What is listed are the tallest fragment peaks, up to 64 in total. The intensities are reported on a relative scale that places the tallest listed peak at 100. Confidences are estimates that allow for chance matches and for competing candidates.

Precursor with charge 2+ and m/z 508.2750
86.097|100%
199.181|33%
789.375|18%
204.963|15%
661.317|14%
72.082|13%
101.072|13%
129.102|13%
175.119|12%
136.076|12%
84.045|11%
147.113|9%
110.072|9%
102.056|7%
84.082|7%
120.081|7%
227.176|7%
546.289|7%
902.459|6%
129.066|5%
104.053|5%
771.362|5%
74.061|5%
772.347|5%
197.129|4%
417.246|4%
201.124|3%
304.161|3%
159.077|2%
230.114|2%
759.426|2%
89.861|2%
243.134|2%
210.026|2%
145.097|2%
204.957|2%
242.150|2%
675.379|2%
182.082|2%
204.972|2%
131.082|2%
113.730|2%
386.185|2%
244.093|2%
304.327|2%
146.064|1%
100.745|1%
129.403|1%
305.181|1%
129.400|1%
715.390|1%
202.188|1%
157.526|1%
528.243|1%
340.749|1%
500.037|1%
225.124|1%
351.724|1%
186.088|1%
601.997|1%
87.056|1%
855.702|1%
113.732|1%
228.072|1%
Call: LLQDELER
Match confidence: 0.99
Modified residues: none; Error: +0.9 ppm; Share of listed intensity explained: 62%; Bonds covered: 7 of 7
Peak identities: 175.119 = y1; 304.161 = y2; 417.246 = y3; 546.289 = y4; 661.317 = y5; 789.375 = y6; 902.459 = y7; 227.176 = b2; 771.362 = y6-H2O; 772.347 = y6-NH3; 386.185 = y6-H2O²⁺; 199.181 = a2; 225.124 = int. EL-H2O; 242.150 = int. LQ; 243.134 = int. EL; 244.093 = int. QD; 84.045 = E-H2O immonium; 86.097 = L/I immonium; 101.072 = Q immonium; 102.056 = E immonium

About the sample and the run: Digestion: trypsin. Spectrometer: Q Exactive.